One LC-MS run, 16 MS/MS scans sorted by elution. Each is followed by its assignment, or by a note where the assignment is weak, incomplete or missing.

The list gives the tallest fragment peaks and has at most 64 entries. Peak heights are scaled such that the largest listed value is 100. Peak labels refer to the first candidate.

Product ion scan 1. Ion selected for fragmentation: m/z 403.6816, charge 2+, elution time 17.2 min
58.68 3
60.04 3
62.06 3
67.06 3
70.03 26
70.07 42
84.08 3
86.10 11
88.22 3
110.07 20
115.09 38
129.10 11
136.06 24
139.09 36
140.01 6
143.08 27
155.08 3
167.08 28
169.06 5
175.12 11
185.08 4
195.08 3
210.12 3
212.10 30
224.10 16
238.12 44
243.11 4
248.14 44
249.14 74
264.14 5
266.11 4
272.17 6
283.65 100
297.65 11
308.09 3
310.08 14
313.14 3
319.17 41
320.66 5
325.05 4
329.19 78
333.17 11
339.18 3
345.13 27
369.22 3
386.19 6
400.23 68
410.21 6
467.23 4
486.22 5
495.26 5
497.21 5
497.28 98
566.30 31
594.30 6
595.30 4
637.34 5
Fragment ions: y1 +R = 175.12, y2 +P = 272.17, y3 +G = 329.19, y4 +A = 400.23, y5 +P = 497.28, y5(2+) = 249.14, b2 +AA = 143.08, b3 +S[+79.9663] = 310.08, y6-H3PO4 = 566.30, y6-H3PO4(2+) = 283.65, y7-H3PO4 = 637.34, y7-H3PO4(2+) = 319.17, b3-H3PO4 = 212.10, a2 = 115.09, int GP = 155.08, imm. P = 70.07
Top hit: AAS[+79.9663]PAGPR, secure, 99%
Elemental formula: C30H52N11O13P
Share of listed intensity explained: 61%
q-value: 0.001

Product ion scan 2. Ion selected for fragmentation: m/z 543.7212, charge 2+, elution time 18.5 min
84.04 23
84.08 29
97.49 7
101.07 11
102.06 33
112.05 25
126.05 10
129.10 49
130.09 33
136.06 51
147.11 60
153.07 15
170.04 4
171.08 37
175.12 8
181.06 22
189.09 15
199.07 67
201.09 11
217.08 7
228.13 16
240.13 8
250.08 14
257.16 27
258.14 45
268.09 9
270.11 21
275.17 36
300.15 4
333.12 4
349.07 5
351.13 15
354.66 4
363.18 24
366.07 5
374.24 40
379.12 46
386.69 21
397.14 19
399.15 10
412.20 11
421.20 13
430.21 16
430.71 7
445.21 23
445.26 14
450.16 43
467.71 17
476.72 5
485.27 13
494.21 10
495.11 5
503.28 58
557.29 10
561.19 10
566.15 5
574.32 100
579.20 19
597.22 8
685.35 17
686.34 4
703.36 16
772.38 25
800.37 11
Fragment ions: y1 +K = 147.11, y2 +Q = 275.17, y3 +V = 374.24, y4 +E = 503.28, y5 +A = 574.32, y6 +E = 703.36, b2 +ES = 217.08, y1-H2O = 129.10, y1-NH3 = 130.09, y2-H2O = 257.16, y2-NH3 = 258.14, y4-H2O = 485.27, y5-NH3 = 557.29, y6-H2O = 685.35, y7-H3PO4 = 772.38, y7-H3PO4(2+) = 386.69, y8-H3PO4(2+) = 430.21, b2-H2O = 199.07, b3-H2O = 366.07, b4-H2O = 495.11, b5-H2O = 566.15, a1 = 102.06, a2 = 189.09, int EA = 201.09, int VQ = 228.13, int AEV = 300.15, imm. E-H2O = 84.04, imm. K-NH3 = 84.08, imm. Q = 101.07
Top hit: ESS[+79.9663]EAEVQK, probable, 95%
Elemental formula: C40H68N11O22P
Share of listed intensity explained: 59%
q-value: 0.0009

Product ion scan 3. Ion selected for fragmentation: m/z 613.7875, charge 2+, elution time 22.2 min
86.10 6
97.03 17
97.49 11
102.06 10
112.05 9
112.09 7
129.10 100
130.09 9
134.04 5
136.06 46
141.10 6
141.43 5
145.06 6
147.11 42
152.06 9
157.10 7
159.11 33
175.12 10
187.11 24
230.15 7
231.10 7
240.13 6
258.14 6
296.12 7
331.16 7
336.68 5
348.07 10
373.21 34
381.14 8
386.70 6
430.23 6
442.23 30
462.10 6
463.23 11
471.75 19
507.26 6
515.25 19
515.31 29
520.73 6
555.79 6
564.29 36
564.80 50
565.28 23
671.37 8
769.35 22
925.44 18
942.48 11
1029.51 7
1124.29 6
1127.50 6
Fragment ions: y1 +K = 147.11, y3 +PE = 373.21, y6 +TKS[+79.9663] = 769.35, y8 +GV = 925.44, y8(2+) = 463.23, y9(2+) +D = 520.73, y10 +S = 1127.50, b2 +VS = 187.11, y1-H2O = 129.10, y1-NH3 = 130.09, y2-H2O = 258.14, y4-H3PO4 = 442.23, y6-H3PO4 = 671.37, y9-H3PO4 = 942.48, y9-H3PO4(2+) = 471.75, y10-H3PO4 = 1029.51, a2 = 159.11, prec-H3PO4(2+) = 564.80, int GV = 157.10, int TK = 230.15, imm. E = 102.06
Top hit: VSDGVTKS[+79.9663]PEK, probable, 95%
Elemental formula: C48H84N13O22P
Share of listed intensity explained: 58%

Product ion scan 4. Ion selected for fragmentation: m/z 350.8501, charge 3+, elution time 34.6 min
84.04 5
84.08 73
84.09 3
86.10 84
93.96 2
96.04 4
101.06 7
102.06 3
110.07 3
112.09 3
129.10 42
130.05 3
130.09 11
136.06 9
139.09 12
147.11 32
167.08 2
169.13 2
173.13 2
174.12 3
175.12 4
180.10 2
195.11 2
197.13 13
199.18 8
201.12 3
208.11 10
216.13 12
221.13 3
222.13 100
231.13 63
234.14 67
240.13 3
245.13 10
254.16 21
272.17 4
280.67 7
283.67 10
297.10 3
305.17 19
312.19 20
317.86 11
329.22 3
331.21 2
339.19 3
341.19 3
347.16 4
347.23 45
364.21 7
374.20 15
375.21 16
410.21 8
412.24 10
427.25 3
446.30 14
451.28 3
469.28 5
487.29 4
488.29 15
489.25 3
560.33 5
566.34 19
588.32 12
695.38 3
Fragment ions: y1 +K = 147.11, y2 +S = 234.14, y3 +I = 347.23, y3(2+) = 174.12, y4 +V = 446.30, b2 +RP = 254.16, b3 +S = 341.19, y1-H2O = 129.10, y1-NH3 = 130.09, y2-H2O = 216.13, y3-H2O = 329.22, y6-NH3(2+) = 347.16, b4-H3PO4 = 410.21, imm. K-NH3 = 84.08, imm. L/I = 86.10, imm. R-NH3 = 112.09
Top hit: RPSS[+79.9663]PVISK, probable, 95%
Elemental formula: C42H76N13O16P
Share of listed intensity explained: 47%
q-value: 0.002

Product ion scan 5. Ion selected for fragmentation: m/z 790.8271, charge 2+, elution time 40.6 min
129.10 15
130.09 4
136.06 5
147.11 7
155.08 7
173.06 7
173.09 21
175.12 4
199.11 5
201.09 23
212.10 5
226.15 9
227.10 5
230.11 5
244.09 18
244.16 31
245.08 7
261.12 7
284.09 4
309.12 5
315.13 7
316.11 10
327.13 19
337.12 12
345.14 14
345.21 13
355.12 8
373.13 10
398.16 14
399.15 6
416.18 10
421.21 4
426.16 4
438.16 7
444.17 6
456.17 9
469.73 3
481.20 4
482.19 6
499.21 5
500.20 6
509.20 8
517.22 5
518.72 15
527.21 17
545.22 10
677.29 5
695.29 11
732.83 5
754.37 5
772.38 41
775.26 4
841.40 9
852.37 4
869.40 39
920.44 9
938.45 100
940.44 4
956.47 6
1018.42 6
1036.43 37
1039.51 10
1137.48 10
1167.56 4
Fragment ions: y1 +K = 147.11, y2 +P = 244.16, y3 +T = 345.21, y7 = 772.38, y9 +PS[+79.9663] = 1036.43, y9(2+) = 518.72, y10 +T = 1137.48, b2 +AE = 201.09, b3 +D = 316.11, b4 +G = 373.13, b5 +A = 444.17, b6 +T = 545.22, y1-H2O = 129.10, y1-NH3 = 130.09, y2-H2O = 226.15, y7-H2O = 754.37, y8-H3PO4 = 841.40, y8-H3PO4(2+) = 421.21, y9-H3PO4 = 938.45, y9-H2O = 1018.42, y9-H3PO4(2+) = 469.73, y10-H3PO4 = 1039.51, y12-H3PO4 = 1167.56, b4-H2O = 355.12, b5-H2O = 426.16, b6-H2O = 527.21, a2 = 173.09, a4 = 345.14, a5 = 416.18, a6 = 517.22, int DG = 173.06, int TP = 199.11, int GAT-H2O = 212.10, int GAT = 230.11, int NE = 244.09, int ED = 245.08
Top hit: AEDGATPS[+79.9663]PSNETPK, secure, 98%
Elemental formula: C61H98N17O30P
Share of listed intensity explained: 70%
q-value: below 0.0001
Species: Macaca mulatta

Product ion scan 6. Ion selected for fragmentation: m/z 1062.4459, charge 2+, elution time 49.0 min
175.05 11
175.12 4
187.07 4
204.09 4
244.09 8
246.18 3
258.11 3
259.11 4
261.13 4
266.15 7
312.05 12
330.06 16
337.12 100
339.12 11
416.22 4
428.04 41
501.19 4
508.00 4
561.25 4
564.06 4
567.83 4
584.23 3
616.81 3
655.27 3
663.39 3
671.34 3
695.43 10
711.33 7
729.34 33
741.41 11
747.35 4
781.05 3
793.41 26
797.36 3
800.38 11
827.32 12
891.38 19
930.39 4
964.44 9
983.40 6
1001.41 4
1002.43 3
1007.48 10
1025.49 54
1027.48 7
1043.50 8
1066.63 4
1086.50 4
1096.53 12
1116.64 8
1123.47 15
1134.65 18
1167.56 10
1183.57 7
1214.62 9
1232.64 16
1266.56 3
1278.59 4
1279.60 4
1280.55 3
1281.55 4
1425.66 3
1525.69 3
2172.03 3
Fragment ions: y7 = 827.32, y10 +PQA = 1123.47, b2 +GE = 187.07, b3 +G = 244.09, b6 +DAA = 501.19, b10 = 930.39, b11 +A = 1001.41, y5-H3PO4 = 561.25, y7-H3PO4 = 729.34, y8-H3PO4 = 800.38, y10-H3PO4 = 1025.49, y11-H3PO4 = 1096.53, y12-H3PO4 = 1167.56, b7-H2O = 584.23, b11-H2O = 983.40, b14-NH3 = 1280.55, int DAA = 258.11, b14-NH3 iso1 = 1281.55
Top hit: GEGDAATEQAAPQAPASS[+79.9663]EEK, uncertain, 50% or GEGDAATEQAAPQAPAS[+79.9663]SEEK, outside chance, 35%
The fragments leave the site open.

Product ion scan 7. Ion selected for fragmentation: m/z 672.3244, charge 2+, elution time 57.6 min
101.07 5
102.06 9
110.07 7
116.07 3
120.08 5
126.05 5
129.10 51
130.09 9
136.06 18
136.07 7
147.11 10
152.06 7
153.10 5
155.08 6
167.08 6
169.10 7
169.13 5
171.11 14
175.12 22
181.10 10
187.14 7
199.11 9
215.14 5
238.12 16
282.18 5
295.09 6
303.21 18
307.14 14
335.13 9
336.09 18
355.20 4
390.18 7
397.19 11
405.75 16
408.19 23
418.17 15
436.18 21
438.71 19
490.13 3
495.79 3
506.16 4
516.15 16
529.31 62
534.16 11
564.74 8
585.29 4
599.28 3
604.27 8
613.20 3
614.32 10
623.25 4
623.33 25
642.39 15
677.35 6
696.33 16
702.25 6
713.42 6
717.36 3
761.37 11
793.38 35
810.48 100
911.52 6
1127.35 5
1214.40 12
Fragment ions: y1 +R = 175.12, y2 +K = 303.21, y4 +PE = 529.31, y5 +L = 642.39, y6 +A = 713.42, y7 +P = 810.48, y7(2+) = 405.75, b5 = 534.16, b7 +PA = 702.25, y9-H3PO4(2+) = 495.79, b4-H2O = 335.13, b5-H3PO4 = 436.18, b5-H2O = 516.15, b6-H2O = 613.20, b7-H3PO4 = 604.27, a5 = 506.16, prec-H3PO4(2+) = 623.33, int PA = 169.10, int PAL = 282.18, int PEK = 355.20, imm. Q = 101.07, imm. E = 102.06
Top hit: [-17.0265]-QGSPT[+79.9663]PALPEKR, uncertain, 60% or [-17.0265]-QGS[+79.9663]PTPALPEKR, uncertain, 40%
The fragments leave the site open.

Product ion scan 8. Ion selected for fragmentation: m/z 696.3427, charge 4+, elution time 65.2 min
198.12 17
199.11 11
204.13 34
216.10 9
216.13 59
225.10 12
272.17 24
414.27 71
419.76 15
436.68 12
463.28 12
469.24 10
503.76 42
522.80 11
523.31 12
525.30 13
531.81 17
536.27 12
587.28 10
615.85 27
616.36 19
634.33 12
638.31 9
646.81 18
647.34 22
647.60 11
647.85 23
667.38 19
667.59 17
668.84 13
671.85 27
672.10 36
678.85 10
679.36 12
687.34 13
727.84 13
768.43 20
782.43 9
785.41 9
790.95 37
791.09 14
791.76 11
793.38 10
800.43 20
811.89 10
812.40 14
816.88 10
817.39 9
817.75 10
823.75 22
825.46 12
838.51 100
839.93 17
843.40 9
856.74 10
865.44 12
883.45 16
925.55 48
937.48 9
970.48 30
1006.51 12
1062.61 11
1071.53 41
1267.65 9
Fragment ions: y2 +GK = 204.13, y4 +PL = 414.27, y8 = 838.51, y8(2+) = 419.76, y9 +S = 925.55, y9(2+) = 463.28, y10 +H = 1062.61, y10(2+) = 531.81, y12(2+) +PA = 615.85, y16(2+) = 839.93, b2 +SK = 216.13, b6 = 687.34, b7 +L = 800.43, b8 +H = 937.48, b8(2+) = 469.24, y5-NH3 = 525.30, y10-H2O(2+) = 522.80, y16-H3PO4(2+) = 790.95, b2-H2O = 198.12, b2-NH3 = 199.11, b9-H3PO4 = 1006.51, b9-H3PO4(2+) = 503.76, b13-H3PO4(2+) = 727.84, b15-H3PO4(2+) = 811.89, prec-H3PO4(4+) = 671.85, int SQ = 216.10, int HS = 225.10, prec-H3PO4(4+) iso1 = 672.10, b15-H3PO4(2+) iso1 = 812.40
Top hit: SKSQQQLHS[+79.9663]PALS[+79.9663]PAHSPAKQPLGK, probable, 90%
Elemental formula: C114H190N36O41P2
Share of listed intensity explained: 58%
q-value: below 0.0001

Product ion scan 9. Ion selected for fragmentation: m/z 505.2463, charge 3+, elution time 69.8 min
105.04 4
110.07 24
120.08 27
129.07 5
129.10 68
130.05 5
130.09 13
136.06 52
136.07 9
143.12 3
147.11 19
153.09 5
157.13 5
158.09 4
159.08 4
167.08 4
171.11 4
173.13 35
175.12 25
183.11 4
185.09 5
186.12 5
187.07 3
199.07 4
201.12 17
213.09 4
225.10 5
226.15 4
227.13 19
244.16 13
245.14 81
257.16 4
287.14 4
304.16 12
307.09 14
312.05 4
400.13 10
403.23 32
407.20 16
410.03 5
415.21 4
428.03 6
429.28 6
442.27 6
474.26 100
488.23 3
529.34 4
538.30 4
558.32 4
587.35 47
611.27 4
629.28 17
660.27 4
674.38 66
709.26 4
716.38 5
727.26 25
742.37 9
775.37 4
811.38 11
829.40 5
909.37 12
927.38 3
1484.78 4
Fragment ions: y1 +R = 175.12, y2 +E = 304.16, y3 +V = 403.23, y4 +A = 474.26, y5 +L = 587.35, y6 +S = 674.38, y11(2+) = 629.28, b2 +KQ = 257.16, b6 = 727.26, b8 +IS = 927.38, y1-NH3 = 158.09, y2-NH3 = 287.14, b2-H2O(2+) = 120.08, b6-H2O = 709.26, b7-H3PO4 = 742.37, b8-H3PO4 = 829.40, b8-H2O = 909.37, b8-H3PO4(2+) = 415.21, int AV-CO = 143.12, int AV = 171.11, int IS-CO = 173.13, int IS-H2O = 183.11, int IS = 201.12
Top hit: KQSS[+79.9663]SEISLAVER, uncertain, 50% or KQS[+79.9663]SSEISLAVER, outside chance, 35% or KQSSS[+79.9663]EISLAVER, outside chance, 10%
The fragments leave the site open.

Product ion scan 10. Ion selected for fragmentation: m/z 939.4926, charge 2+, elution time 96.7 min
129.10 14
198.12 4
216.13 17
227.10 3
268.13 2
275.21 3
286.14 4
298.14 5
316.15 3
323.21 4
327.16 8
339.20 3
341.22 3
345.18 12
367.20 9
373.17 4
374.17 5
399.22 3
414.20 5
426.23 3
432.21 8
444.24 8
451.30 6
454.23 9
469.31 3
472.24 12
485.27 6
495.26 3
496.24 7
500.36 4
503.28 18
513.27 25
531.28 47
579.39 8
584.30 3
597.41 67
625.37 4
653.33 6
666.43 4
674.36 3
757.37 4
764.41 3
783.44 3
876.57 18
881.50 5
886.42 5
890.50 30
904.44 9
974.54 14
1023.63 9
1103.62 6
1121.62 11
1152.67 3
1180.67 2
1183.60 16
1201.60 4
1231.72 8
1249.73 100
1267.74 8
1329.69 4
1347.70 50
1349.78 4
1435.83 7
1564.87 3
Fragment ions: nothing assigned
Top hit: no confident match

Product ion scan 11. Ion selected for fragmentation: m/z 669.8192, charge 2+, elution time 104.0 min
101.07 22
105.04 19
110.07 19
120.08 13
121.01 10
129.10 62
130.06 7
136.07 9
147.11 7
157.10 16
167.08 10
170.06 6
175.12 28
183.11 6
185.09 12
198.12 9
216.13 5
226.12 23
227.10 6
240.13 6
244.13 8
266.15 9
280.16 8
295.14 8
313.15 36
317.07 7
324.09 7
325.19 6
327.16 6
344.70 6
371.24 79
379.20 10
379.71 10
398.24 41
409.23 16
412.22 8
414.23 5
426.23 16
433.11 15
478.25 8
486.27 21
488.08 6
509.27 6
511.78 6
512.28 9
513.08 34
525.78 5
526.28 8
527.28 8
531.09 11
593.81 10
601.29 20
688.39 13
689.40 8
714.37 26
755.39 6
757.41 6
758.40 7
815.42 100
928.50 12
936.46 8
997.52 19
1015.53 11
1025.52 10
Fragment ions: y1 +R = 175.12, y3 +PV = 371.24, y4 +D = 486.27, y5 +D = 601.29, y6 +I = 714.37, y7 +T = 815.42, y8 +I = 928.50, b3 +SGV = 244.13, y9-H3PO4 = 997.52, b3-H2O = 226.12, b4-H3PO4 = 313.15, b5-H3PO4 = 426.23, b6-H3PO4 = 527.28, b8-H3PO4 = 755.39, a3 = 216.13, int GV-CO = 129.10, int GV = 157.10, int GVS[+79.9663] = 324.09
Top hit: SGVS[+79.9663]ITIDDPVR, favoured, 75% or S[+79.9663]GVSITIDDPVR, outside chance, 20%
The fragments leave the site open.

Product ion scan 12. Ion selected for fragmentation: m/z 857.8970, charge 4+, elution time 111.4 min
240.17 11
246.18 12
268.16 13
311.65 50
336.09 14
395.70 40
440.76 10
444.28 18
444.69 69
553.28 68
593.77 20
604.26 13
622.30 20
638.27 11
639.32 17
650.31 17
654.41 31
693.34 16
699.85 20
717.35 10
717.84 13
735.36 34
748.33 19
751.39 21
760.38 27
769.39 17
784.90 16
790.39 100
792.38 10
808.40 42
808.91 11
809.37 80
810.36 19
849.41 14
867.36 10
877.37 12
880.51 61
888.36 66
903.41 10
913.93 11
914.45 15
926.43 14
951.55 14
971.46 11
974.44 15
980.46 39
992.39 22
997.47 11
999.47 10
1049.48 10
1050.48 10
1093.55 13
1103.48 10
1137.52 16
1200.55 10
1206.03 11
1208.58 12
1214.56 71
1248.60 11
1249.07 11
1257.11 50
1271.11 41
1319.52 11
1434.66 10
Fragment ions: y5 = 553.28, y8 +PAS[+79.9663] = 888.36, y8(2+) = 444.69, b8 = 999.47, b17(2+) = 1050.48, b19(2+) +SS = 1137.52, b21(2+) +PG = 1214.56, b22(2+) +I = 1271.11, y6-H3PO4 = 622.30, y6-H3PO4(2+) = 311.65, y7-H3PO4 = 693.34, y8-H3PO4 = 790.39, y8-H3PO4(2+) = 395.70, y15-H2O(2+) = 748.33, b21-NH3(2+) = 1206.03, int PGI = 268.16, int PAS[+79.9663] = 336.09
Top hit: RYYVNTTTNETTWERPSSSPGIPAS[+79.9663]PGSHR, probable, 90%
Elemental formula: C144H219N44O52P
Share of listed intensity explained: 42%
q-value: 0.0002

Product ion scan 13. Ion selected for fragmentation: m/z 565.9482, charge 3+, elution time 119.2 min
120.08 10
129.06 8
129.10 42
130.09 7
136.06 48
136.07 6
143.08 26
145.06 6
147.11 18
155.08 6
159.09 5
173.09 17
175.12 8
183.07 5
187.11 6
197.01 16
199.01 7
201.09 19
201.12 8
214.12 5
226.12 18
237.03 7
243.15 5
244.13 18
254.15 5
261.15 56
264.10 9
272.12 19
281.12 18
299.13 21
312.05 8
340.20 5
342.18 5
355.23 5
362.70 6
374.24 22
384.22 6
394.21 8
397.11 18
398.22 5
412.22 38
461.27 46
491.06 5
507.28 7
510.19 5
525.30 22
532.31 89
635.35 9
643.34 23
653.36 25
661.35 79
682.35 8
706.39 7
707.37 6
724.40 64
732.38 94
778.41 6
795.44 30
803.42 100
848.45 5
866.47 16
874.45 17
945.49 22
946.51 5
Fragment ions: y1 +K = 147.11, y2 +N = 261.15, y3 +L = 374.24, y4 +S = 461.27, y5 +A = 532.31, y6 +E = 661.35, y7 +A = 732.38, y8 +A = 803.42, y9 +A = 874.45, y10 +A = 945.49, b3 +S[+79.9663]TQ = 397.11, b4 +L = 510.19, y1-H2O = 129.10, y1-NH3 = 130.09, y2-H2O = 243.15, y2-NH3 = 244.13, y6-H2O = 643.34, b3-H3PO4 = 299.13, b4-H3PO4 = 412.22, b5-H3PO4 = 525.30, b6-H3PO4 = 653.36, b7-H3PO4 = 724.40, b9-H3PO4 = 866.47, int AA = 143.08, int AE-CO = 173.09, int AE-H2O = 183.07, int AE = 201.09, int SL = 201.12, int AAA = 214.12, int AAE = 272.12, int QAAA = 342.18, int QLL = 355.23, int LQAA = 384.22
Top hit: S[+79.9663]TQLLQAAAAEASLNK, favoured, 75% or ST[+79.9663]QLLQAAAAEASLNK, outside chance, 25%
The fragments leave the site open.

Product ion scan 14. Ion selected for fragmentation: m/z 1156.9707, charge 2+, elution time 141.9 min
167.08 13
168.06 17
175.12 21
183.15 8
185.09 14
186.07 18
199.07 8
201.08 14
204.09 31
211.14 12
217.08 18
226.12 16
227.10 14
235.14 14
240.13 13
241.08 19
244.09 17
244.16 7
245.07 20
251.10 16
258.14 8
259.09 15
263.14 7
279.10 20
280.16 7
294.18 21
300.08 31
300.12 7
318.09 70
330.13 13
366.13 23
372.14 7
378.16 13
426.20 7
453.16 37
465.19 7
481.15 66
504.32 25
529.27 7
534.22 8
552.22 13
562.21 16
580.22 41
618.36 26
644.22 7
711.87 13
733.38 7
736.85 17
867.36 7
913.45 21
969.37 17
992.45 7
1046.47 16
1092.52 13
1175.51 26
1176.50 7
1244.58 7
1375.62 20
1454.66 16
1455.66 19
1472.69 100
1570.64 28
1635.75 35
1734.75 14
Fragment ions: y2 +FK = 294.18, y4 +PI = 504.32, y5 +N = 618.36, y6 +D = 733.38, y13 = 1570.64, y14(2+) +Y = 867.36, b3 +DSD = 318.09, b4 +Y = 481.15, b5 +V = 580.22, y9-H3PO4 = 1046.47, y10-H3PO4 = 1175.51, y12-H3PO4 = 1375.62, y13-H3PO4 = 1472.69, y13-H3PO4(2+) = 736.85, y14-H3PO4 = 1635.75, b3-H2O = 300.08, b5-H2O = 562.21, a4 = 453.16, a5 = 552.22, int PS-H2O = 167.08, int PI-CO = 183.15, int PS = 185.09, int PI = 211.14, int DE-CO = 217.08, int YV-CO = 235.14, int DE = 245.07, int DY-CO = 251.10, int YV = 263.14, int DY = 279.10, int SDY = 366.13, int DYV = 378.16, int YVY = 426.20, int SDYV = 465.19
Top hit: DSDYVYPSLES[+79.9663]DEDNPIFK, probable, 85%
Elemental formula: C99H142N21O41P
Share of listed intensity explained: 66%
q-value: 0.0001

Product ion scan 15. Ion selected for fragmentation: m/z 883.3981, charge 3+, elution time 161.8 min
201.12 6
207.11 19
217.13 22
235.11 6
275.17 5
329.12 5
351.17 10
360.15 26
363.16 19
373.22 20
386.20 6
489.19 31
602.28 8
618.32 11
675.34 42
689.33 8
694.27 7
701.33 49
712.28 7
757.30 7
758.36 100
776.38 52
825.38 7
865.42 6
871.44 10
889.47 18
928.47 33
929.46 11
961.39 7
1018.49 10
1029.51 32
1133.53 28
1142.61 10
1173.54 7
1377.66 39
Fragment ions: y2 +QK = 275.17, y5 +SQQ = 618.32, y6 +G = 675.34, y7 +T = 776.38, y8 +I = 889.47, y10 +DE = 1133.53, y12 +PF = 1377.66, y12(2+) = 689.33, y3-NH3 = 386.20, b7-H3PO4 = 757.30, b9-H3PO4 = 961.39, b11-H3PO4 = 1173.54, int PFD = 360.15, int PFDE = 489.19, int PFDEI = 602.28
Top hit: S[+79.9663]ESNEDLFGLVPFDEITGSQQQK, uncertain, 55% or SES[+79.9663]NEDLFGLVPFDEITGSQQQK, outside chance, 35%
The fragments leave the site open.
Species: Macaca mulatta

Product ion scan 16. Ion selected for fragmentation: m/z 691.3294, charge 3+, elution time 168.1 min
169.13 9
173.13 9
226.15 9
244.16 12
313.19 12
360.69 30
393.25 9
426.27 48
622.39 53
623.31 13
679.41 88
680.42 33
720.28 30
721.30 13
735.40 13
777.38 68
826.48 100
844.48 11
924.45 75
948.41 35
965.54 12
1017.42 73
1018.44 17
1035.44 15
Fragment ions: y2 +PK = 244.16, y5 +VLS[+79.9663] = 623.31, y6(2+) +P = 360.69, y7 +G = 777.38, y8 +F = 924.45, b8 = 948.41, b9 +S = 1035.44, y2-H2O = 226.15, y3-H3PO4 = 313.19, y4-H3PO4 = 426.27, y6-H3PO4 = 622.39, y7-H3PO4 = 679.41, y8-H3PO4 = 826.48, b4-H3PO4 = 393.25, b7-H3PO4 = 735.40, b9-H2O = 1017.42
Top hit: LPS[+79.9663]INDLDSIFGPVLS[+79.9663]PK, secure, 98%
Elemental formula: C88H144N20O33P2
Share of listed intensity explained: 83%
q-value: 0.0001

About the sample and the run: The study's record names Macaca mulatta and Rattus norvegicus. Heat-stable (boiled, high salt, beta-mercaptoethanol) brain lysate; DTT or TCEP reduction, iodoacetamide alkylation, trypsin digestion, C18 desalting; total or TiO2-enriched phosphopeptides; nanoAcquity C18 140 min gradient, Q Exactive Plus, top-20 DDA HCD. The sample: material: dorsolateral prefrontal cortex; time: 25.3 years of age; age group: aged; extract: heat-stable fraction, TiO2 phosphopeptide enrichment. Proteins were proteolysed with trypsin.